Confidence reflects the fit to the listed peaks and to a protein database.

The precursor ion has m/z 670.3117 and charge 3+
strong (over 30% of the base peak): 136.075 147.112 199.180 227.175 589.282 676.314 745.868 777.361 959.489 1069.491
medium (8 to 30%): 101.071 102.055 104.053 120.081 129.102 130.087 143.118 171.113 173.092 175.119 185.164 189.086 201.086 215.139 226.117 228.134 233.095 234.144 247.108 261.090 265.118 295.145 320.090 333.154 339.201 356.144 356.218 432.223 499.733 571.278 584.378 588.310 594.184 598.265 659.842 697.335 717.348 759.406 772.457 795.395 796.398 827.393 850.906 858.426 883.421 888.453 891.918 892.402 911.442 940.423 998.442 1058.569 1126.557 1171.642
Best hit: MELSHVVSDAYTSPEESK [high, 99%]
Mods: none
Calculated monoisotopic mass: 2007.9095 Da
Matched intensity: 40%
Backbone bonds with an ion: 11 of 17
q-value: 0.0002
Stretches of unproven order: M1-E2, L3-H5, S8-D9, P14-E16
Fragment ions:
102.055	imm E
104.053	imm M
129.102	y1-H2O+
130.087	y1-NH3+
136.075	imm Y
147.112	y1+
173.092	y3-H2O++
233.095	a2+
234.144	y2+
261.090	b2+
295.145	y5++
356.144	int PEE
499.733	b9++
589.282	y5+
598.265	b5+
676.314	y6+
697.335	b6+
777.361	y7+
796.398	b7+
940.423	y8+
1069.491	b10+

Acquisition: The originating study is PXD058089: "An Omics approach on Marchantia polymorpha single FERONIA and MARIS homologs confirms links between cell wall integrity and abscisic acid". Derived from Marchantia polymorpha. Sample conditions: run type: fraction series; material: thallus with rhizoids; pooled conditions: Tak-1, Tak-2, Mpfer-1, Mpmri-1; extract: strong cation exchange fractionation; fraction: SCX fraction 5. The sample was digested using trypsin. Acquisition details: instrument Q Exactive Plus, fragmentation HCD.